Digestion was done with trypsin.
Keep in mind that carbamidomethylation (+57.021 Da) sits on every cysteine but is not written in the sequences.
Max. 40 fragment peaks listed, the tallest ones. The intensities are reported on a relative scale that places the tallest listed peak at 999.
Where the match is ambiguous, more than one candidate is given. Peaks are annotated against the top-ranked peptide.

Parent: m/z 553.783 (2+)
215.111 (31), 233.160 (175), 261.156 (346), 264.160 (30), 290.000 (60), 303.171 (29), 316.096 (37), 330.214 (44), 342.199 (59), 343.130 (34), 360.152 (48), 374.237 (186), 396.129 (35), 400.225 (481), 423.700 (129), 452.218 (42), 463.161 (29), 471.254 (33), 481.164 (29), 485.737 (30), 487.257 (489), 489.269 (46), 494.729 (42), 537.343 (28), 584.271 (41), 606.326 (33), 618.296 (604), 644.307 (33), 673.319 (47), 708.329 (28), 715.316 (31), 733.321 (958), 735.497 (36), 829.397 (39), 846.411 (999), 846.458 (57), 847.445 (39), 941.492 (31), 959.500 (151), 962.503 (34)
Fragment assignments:
- y(2)-NH3, 215.111
- a(2), 233.160
- b(2), 261.156
- y(3), 303.171
- LLD internal, 342.199
- LDM internal, 360.152
- b(3), 374.237
- y(4), 400.225
- y(8)²⁺, 423.700
- b(4)-H2O, 471.254
- y(5), 487.257
- b(4), 489.269
- y(6), 618.296
- y(7)-H2O, 715.316
- y(7), 733.321
- y(8), 846.411
- y(9)-H2O, 941.492
- y(9), 959.500
Putative peptide: FLLDMSPAGR (99%)
PTMs: none
Molecular formula: C49H79N13O14S
Explained intensity: 85%
Termini: one end was not made by the enzyme